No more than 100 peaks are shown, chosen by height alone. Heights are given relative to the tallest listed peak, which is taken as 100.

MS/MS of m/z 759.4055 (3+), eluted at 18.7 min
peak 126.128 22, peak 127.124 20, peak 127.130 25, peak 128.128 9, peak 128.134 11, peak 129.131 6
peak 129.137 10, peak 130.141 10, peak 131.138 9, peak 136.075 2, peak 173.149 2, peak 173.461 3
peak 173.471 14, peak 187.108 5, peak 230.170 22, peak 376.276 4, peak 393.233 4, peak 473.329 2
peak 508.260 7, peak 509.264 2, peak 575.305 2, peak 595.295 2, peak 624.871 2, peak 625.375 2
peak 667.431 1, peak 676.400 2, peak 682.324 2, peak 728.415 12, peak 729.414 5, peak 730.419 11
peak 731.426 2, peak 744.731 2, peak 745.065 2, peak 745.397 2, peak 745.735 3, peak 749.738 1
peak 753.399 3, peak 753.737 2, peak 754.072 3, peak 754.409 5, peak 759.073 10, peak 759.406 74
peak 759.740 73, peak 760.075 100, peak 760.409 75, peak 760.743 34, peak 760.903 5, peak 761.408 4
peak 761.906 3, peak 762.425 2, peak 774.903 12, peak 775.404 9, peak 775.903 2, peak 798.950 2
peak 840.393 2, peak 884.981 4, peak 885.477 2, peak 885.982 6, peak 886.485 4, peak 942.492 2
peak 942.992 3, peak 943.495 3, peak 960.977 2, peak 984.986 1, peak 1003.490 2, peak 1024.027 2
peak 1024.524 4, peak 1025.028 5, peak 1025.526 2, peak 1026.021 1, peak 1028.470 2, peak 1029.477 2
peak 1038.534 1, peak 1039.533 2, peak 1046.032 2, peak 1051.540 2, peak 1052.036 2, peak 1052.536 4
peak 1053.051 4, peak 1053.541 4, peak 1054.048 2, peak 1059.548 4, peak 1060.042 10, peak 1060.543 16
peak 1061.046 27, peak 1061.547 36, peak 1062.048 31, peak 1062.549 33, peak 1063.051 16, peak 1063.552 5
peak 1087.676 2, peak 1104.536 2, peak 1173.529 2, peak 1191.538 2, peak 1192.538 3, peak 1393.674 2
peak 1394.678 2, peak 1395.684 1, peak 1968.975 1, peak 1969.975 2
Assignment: (tmt)-YDSSASSTYK(tmt)PN(-nh3)GTK(tmt) (75%)
Measured neutral mass: 2275.195 Da
Annotated peaks: 376.276 y1; 728.415 y5; 624.871 y7^2; 762.425 y10^2; 884.981 y13^2; 942.492 y14^2; 393.233 b1; 508.260 b2; 595.295 b3; 682.324 b4; 840.393 b6; 1028.470 b8; 1191.538 b9; 774.903 b10^2; 1173.529 b9-H2O; 753.399 prec-H2O^3; 759.406 prec^3; 136.075 imm(Y); 230.170 intact tag; 126.128 tag reporter; 127.124 tag reporter; 127.130 tag reporter; 128.128 tag reporter; 128.134 tag reporter; 129.131 tag reporter; 129.137 tag reporter; 130.141 tag reporter; 131.138 tag reporter; 509.264 b2 isotope; 625.375 y7^2 isotope; 729.414 y5 isotope; 753.737 prec-H2O^3 isotope; 754.072 prec-H2O^3 2nd isotope; 754.409 prec-H2O^3 3rd isotope; 759.740 prec^3 isotope; 760.075 prec^3 2nd isotope; 760.409 prec^3 3rd isotope; 775.404 b10^2 isotope; 775.903 b10^2 2nd isotope; 885.477 y13^2 isotope; 942.992 y14^2 isotope; 943.495 y14^2 2nd isotope; 1029.477 b8 isotope; 1192.538 b9 isotope

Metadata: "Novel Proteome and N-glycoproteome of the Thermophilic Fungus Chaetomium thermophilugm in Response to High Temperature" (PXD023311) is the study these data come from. Taxonomy: Thermochaetoides thermophila. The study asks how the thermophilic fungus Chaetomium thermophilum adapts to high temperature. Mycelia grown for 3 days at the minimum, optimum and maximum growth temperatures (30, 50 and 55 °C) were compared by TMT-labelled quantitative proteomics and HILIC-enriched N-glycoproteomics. The sample: strain: CGMCC 3.17990; material: mycelium; medium: CCM medium; time: 3 days growth; temperature: 30, 50 and 55 °C mixed in one TMT set; fraction: 1. Protease used: trypsin. Note that the data were acquired on Q Exactive Plus with HCD fragmentation.